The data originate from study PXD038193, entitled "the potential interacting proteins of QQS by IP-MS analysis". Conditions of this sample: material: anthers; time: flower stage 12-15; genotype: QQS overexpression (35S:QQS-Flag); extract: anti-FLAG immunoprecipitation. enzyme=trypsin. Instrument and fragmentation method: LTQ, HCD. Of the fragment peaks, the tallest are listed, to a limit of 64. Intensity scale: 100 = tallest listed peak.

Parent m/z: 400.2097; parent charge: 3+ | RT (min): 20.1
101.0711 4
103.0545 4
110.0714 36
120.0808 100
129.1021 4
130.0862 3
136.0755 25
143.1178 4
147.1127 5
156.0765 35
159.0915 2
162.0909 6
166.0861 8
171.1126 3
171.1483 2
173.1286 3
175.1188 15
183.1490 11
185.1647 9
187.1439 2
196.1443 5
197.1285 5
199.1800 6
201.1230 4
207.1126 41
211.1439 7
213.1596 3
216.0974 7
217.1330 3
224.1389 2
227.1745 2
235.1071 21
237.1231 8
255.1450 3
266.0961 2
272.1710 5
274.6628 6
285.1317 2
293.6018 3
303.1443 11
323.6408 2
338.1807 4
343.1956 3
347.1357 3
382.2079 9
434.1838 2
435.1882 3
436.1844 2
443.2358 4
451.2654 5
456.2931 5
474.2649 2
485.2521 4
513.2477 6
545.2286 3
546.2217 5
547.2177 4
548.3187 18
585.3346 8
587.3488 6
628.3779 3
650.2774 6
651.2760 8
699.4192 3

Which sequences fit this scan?
#1 (-17.03)-QLSAMHPIYR, probability 90%

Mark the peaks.
* 175.1188 = y1
* 338.1807 = y2
* 451.2654 = y3
* 548.3187 = y4
* 274.6628 = y4++
* 343.1956 = y5++
* 207.1126 = b2-H2O
* 197.1285 = a2
* 101.0711 = imm(Q)
* 110.0714 = imm(H)
* 136.0755 = imm(Y)

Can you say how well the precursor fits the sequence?
By calculation the m/z is 400.2061, which means an error of +9.0 ppm.

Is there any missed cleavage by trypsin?
Missed cleavages: none.